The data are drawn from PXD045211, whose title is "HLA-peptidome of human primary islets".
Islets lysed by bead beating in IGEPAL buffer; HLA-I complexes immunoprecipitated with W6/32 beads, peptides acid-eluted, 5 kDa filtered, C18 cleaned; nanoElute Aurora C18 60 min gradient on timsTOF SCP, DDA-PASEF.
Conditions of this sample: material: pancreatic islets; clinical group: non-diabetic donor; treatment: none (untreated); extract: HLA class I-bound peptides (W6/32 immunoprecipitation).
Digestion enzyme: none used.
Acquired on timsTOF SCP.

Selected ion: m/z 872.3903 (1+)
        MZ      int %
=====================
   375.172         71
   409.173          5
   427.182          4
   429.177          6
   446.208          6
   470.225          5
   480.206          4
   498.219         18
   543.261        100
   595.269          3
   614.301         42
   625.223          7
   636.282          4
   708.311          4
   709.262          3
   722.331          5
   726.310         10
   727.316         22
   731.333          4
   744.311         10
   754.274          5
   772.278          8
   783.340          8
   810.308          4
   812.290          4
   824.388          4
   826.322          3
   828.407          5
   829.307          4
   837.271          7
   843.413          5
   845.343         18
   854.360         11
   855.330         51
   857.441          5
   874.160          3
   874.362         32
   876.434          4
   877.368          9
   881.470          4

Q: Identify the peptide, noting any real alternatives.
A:
  EEAPAPMGA (99%)

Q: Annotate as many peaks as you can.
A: y4 = 375.172; y5 = 446.208; y6 = 543.261; y7 = 614.301; b4 = 427.182; b5 = 498.219; b6 = 595.269; b7 = 726.310; b8 = 783.340; b4-18 = 409.173; b5-18 = 480.206; b7-18 = 708.311; a5 = 470.225; p-18 = 854.360

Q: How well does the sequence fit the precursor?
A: Using the theoretical m/z of 872.3818, one obtains an error of +9.7 ppm.

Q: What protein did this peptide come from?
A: Filamin-binding LIM protein 1 (FBLIM1, Q8WUP2), residues 119 to 127.

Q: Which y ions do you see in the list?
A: y4, y5, y6 and y7.

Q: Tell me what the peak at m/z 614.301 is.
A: At m/z 614.301 the ion is y7, which denotes the last 7 residues (APAPMGA), charge 1+.